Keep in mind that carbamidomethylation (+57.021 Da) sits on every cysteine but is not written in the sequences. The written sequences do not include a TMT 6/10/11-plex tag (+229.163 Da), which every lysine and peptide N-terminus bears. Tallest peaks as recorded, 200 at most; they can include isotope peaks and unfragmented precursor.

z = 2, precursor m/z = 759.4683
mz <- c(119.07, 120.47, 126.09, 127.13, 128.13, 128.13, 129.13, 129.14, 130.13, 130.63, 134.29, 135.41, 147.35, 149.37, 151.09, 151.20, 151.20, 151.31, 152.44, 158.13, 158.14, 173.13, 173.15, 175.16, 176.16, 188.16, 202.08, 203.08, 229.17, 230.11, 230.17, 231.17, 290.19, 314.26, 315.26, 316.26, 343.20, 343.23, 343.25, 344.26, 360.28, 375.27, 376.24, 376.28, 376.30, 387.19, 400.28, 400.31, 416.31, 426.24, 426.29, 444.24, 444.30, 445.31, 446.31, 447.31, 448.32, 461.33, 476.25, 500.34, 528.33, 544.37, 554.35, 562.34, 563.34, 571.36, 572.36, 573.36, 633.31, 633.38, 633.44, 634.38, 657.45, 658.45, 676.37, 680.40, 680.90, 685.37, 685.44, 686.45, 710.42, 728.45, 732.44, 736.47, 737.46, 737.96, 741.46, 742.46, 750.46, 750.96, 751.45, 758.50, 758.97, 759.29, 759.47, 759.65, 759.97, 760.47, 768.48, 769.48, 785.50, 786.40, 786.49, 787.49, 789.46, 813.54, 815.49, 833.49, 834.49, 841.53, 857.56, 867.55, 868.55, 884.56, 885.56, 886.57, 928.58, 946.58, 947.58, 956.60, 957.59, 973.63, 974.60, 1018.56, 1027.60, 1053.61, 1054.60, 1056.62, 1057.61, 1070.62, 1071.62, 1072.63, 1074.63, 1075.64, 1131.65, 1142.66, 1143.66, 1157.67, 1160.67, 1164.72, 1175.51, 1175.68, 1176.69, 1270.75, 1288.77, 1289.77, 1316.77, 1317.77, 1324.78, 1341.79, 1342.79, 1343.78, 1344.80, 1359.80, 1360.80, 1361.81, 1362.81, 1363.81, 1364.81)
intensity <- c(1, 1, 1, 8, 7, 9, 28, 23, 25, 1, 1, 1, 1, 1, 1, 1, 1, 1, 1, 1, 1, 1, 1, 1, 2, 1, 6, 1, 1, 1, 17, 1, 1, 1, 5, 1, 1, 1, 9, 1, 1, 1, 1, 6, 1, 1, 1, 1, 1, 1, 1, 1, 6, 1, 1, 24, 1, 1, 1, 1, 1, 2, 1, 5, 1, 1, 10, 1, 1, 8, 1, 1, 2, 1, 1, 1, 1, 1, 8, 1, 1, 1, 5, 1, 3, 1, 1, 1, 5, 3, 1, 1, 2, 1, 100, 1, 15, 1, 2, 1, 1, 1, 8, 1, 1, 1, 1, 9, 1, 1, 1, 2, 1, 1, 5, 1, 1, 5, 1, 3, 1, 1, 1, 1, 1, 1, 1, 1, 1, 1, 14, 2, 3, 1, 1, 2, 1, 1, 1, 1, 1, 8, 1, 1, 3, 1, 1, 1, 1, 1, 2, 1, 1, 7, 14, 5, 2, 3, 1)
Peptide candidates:
1. LTQLTVADAK [confident, 99%]
Formula: C62[13C]8H122N14[15N]2O20
Mass error: -0.7 ppm
Backbone bonds with an ion: 9 of 9
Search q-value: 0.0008
Measured neutral mass: 1516.922 Da
Order not shown by the fragments: none
Labelled peaks: y1 (376.28), y2 (447.31), y3 (562.34), y4 (633.38), y5 (732.44), y6 (833.49), y7 (946.58), y8 (1074.63), y9 (1175.68), b1 (343.25), b2 (444.30), b3 (572.36), b4 (685.44), b5 (786.49), b6 (885.56), b7 (956.60), b8 (1071.62), b9 (1142.66), y6-H2O (815.49), y8-H2O (1056.62), y8-NH3 (1057.61), y9-H2O (1157.67), b2-H2O (426.29), b3-H2O (554.35), b5-H2O (768.48), b6-H2O (867.55), b8-H2O (1053.61), b8-NH3 (1054.60), a1 (315.26), a2 (416.31), a3 (544.37), a4 (657.45), a5 (758.50), a6 (857.56), parent-H2O(2+) (750.46), parent(2+) (759.47), internal TQ (230.11), internal TQL (343.20), internal TVAD (387.19), internal TQLT (444.24), intact tag (230.17), reporter ion (127.13), reporter ion (128.13), reporter ion (128.13), reporter ion (129.13), reporter ion (129.14), reporter ion (130.13), intact tag isotope (231.17), a1 isotope (316.26), b1 isotope (344.26), b2 isotope (445.31), y2 isotope (448.32), y3 isotope (563.34), b3 isotope (573.36), y4 isotope (634.38), a4 isotope (658.45), b4 isotope (686.45), parent-H2O(2+) isotope (750.96), parent-H2O(2+) 2nd isotope (751.45), parent(2+) isotope (759.97), parent(2+) 2nd isotope (760.47), b5-H2O isotope (769.48), b5 isotope (787.49), y6 isotope (834.49), b6-H2O isotope (868.55), b6 isotope (886.57), y7 isotope (947.58), b7 isotope (957.59), b8 isotope (1072.63), y8 isotope (1075.64), b9 isotope (1143.66), y9 isotope (1176.69)

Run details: The biological source of the sample is Chryseobacterium sp. P567. Conditions of this sample: strain: WX1; material: cells; time: 24 h; medium: doxycycline degradation medium. Proteins were cut into peptides with trypsin. Spectra from Orbitrap Exploris 480, fragmentation method HCD.